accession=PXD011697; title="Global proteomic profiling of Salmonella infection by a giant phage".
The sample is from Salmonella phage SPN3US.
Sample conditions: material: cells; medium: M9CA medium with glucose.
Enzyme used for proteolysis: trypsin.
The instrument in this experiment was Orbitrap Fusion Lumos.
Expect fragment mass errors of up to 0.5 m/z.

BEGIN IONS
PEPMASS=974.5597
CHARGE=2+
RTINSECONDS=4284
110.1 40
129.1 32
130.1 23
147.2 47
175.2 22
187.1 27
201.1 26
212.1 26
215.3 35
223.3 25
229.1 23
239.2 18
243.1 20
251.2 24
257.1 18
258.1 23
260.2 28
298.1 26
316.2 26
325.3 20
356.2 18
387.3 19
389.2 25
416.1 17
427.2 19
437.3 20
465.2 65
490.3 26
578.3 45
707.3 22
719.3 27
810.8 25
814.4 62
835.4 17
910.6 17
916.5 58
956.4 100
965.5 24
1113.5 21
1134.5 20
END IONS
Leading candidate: TILHIEKGEIPNLTLEK
Match probability: 99%
Modified residues: none
Elemental formula: C88H150N22O27
Monoisotopic mass: 1947.1041 Da
Share of listed intensity explained: 51%
Backbone bonds with an ion: 10 of 16
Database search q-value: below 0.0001
Source protein: N-acetyltransferase domain-containing protein (SPN3US_0191, G5DET4)
Protein positions: 34-50
Species: Salmonella phage
Observed mass: 1947.105 Da
Order taken from the database: T1-I2, G8-I10, P11-L13, L15-E16
Assignments: [(465.2, "b4"), (814.4, "y7"), (147.2, "y1"), (578.3, "b5"), (110.1, "imm(H)"), (215.3, "b2"), (129.1, "y1-H2O"), (187.1, "a2"), (490.3, "y4"), (389.2, "y3"), (810.8, "y14 2+"), (965.5, "p-H2O 2+"), (258.1, "y2-H2O"), (707.3, "b6"), (1113.5, "y10"), (1134.5, "b10"), (437.3, "a4"), (910.6, "y8-NH3"), (835.4, "b7")]